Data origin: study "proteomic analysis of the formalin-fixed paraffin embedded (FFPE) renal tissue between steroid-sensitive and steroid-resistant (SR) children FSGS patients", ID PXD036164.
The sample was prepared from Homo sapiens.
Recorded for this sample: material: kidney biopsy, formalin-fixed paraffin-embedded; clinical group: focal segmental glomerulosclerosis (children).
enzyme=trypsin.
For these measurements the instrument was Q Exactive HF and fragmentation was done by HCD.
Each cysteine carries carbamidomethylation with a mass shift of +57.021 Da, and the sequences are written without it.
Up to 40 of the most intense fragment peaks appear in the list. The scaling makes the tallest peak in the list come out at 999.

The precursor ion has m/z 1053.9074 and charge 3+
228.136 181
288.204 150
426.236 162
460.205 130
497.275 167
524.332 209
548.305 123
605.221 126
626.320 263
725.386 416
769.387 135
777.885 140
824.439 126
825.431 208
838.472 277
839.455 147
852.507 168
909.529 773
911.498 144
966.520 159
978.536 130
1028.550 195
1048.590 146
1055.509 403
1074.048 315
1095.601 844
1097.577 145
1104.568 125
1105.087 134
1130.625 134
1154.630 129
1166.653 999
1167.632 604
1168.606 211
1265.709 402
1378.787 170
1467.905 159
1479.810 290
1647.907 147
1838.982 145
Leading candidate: NIPLSQAEVIQEGSDVTLVAWGTQVHVIR (0.90)
Modifications: none; Chemical formula: C140H227N39O44; Monoisotopic mass: 3158.6724 Da; Bond coverage: 9 of 28; Protein: 2-oxoisovalerate dehydrogenase subunit beta, mitochondrial (BCKDHB, P21953); Measured neutral mass: 3158.700 Da; Order not shown by the fragments: N1-I2, P3-T17, T23-V25, H26-V27, I28-R29
Fragment matches:
| m/z | ion |
|---|---|
| 228.136 | b2 |
| 288.204 | y2 |
| 426.236 | internal PLSQ |
| 497.275 | internal PLSQA |
| 524.332 | y4 |
| 548.305 | y9^2+ |
| 626.320 | internal PLSQAE |
| 838.472 | y15-H2O^2+ |
| 852.507 | y7 |
| 909.529 | y8 |
| 1095.601 | y9 |
| 1166.653 | y10 |
| 1265.709 | y11 |
| 1378.787 | y12 |